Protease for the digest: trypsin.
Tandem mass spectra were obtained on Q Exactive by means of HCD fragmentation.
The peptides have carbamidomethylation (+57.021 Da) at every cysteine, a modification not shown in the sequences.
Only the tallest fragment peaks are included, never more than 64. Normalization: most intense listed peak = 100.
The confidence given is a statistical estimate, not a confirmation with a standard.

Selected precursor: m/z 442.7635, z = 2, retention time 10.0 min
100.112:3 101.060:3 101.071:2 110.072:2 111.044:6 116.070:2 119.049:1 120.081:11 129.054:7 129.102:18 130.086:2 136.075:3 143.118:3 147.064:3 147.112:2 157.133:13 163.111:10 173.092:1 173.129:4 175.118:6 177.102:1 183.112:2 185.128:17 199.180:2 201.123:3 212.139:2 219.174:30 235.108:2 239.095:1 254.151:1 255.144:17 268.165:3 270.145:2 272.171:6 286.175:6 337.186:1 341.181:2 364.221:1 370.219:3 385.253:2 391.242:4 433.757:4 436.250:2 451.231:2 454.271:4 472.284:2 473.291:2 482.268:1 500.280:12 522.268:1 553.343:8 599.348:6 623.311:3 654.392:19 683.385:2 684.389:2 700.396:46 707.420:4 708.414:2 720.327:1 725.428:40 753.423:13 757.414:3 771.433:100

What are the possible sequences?
#1 LASLDIPR [98%]

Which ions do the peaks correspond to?
771.433 -> y7, 700.396 -> y6, 255.144 -> y2-NH3, 185.128 -> b2, 753.423 -> y7-H2O, 157.133 -> a2, 272.171 -> y2, 175.118 -> y1, 173.129 -> int(SL-CO), 433.757 -> prec-H2O++, 201.123 -> int(SL), 385.253 -> y3, 183.112 -> int(SL-H2O), 254.151 -> b3-H2O, 482.268 -> y4-H2O

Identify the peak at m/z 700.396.
The peak at m/z 700.396 belongs to y6, i.e. the last 6 residues (SLDIPR), charge 1+.

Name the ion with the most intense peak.
m/z: 771.433 | Ion: y7 | Description: the last 7 residues (ASLDIPR), charge 1+

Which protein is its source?
Molybdenum import ATP-binding protein ModC (modC, Q8ZQR6, Salmonella typhimurium), residues 156 to 163 (not unique: other genes encoding it, 3).